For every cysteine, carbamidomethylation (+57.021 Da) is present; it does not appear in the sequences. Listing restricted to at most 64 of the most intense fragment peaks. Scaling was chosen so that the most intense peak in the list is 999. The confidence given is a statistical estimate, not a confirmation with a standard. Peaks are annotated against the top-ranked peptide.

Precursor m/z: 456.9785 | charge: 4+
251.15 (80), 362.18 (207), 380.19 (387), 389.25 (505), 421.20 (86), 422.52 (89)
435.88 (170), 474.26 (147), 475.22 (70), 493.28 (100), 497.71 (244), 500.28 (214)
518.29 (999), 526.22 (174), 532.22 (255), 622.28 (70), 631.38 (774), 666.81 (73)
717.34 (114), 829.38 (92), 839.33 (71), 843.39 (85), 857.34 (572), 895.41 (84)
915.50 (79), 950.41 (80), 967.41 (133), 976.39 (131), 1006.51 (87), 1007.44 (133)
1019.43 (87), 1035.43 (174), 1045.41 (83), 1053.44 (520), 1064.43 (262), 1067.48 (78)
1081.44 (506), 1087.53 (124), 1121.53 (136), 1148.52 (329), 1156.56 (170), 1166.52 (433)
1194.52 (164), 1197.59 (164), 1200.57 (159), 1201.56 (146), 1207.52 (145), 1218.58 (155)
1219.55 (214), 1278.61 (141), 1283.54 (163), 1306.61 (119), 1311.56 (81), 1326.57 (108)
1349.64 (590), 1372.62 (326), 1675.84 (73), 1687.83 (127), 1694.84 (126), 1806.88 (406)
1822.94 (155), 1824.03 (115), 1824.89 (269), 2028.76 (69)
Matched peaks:
y3 +TLR: 389.25
y4 +E: 518.29
y5 +I: 631.38
y9: 1121.53
y10 +P: 1218.58
y11++ +N: 666.81
y14 +LEI: 1687.83
b2 +HL: 251.15
b3 +E: 380.19
b4 +I: 493.28
b7 +NPD[Cation:Ca]: 857.34
b8++ +H: 497.71
b9 +S: 1081.44
b10 +I: 1194.52
y4-H2O: 500.28
y10-H2O: 1200.57
y10-NH3: 1201.56
b3-H2O: 362.18
b7-H2O: 839.33
b8-H2O: 976.39
b9-H2O++: 532.22
a9: 1053.44
a10: 1166.52
precursor: 1824.89
Possible peptides:
- HLEINPDHSIIETLR with a calcium ion in place of two protons (+37.947 Da); the site is not settled 0.90
Organism: Homo sapiens

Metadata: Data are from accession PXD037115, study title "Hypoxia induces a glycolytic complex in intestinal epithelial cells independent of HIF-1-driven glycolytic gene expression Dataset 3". Taxon: Homo sapiens. Sample conditions: strain: Caco-2; material: cells. The proteins underwent trypsin digestion. Mass spectrometer: Q Exactive. Note that fragments of known charge are reported as if singly charged.